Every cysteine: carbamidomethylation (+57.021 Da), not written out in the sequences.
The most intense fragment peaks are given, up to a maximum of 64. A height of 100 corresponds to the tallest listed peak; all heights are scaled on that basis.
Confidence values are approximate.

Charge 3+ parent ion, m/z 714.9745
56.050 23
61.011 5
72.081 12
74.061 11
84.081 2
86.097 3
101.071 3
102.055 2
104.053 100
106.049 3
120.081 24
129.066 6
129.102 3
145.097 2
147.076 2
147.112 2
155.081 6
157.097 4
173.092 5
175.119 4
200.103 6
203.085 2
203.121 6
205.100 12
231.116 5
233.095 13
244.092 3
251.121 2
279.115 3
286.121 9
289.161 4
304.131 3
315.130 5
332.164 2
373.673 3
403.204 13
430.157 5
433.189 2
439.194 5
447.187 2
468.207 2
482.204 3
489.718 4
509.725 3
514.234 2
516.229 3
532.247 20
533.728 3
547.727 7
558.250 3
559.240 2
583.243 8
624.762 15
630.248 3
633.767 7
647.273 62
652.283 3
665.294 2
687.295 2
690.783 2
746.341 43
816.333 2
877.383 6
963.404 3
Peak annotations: y1 +R 175.119; y2 +N 289.161; y3 +N 403.204; y4 +E 532.247; y5 +D 647.273; y6 +V 746.341; y6²⁺ 373.673; y7 +M 877.383; y7²⁺ 439.194; y8²⁺ +T 489.718; b2 +AG 129.066; b3 +A 200.103; b4 +D 315.130; b5 +D 430.157; b6 +K 558.250; b7 +E 687.295; b8 +E 816.333; b9 +F 963.404; b9²⁺ 482.204; b10²⁺ +M 547.727; b11²⁺ +A 583.243; b12²⁺ +T 633.767; y4-H2O 514.234; y5-NH3 630.248; y9-H2O²⁺ 516.229; b12-H2O²⁺ 624.762; a2 101.071; int AT-CO 145.097; int AT-H2O 155.081; int AT 173.092; int MA 203.085; int MV-CO 203.121; int TM-CO 205.100; int MV 231.116; int TM 233.095; int EN 244.092; int FM-CO 251.121; int FM 279.115; int MAT-H2O 286.121; int MAT 304.131; int TMV 332.164; int TMVD 447.187; Imm-V 72.081; Imm-T 74.061; Imm-K-NH3 84.081; Imm-E 102.055; Imm-M 104.053; Imm-F 120.081
Match: AGADDKEEFMATMVDENNR
Match confidence: secure
PTMs: none | Monoisotopic mass: 2141.8994 Da | Share of listed intensity explained: 88% | Cleavages seen: 17 of 18

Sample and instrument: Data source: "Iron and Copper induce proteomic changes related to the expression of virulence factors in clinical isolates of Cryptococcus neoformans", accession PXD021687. The sample was taken from Cryptococcus neoformans VNI. The protease here was trypsin. The spectra were recorded on Q Exactive HF.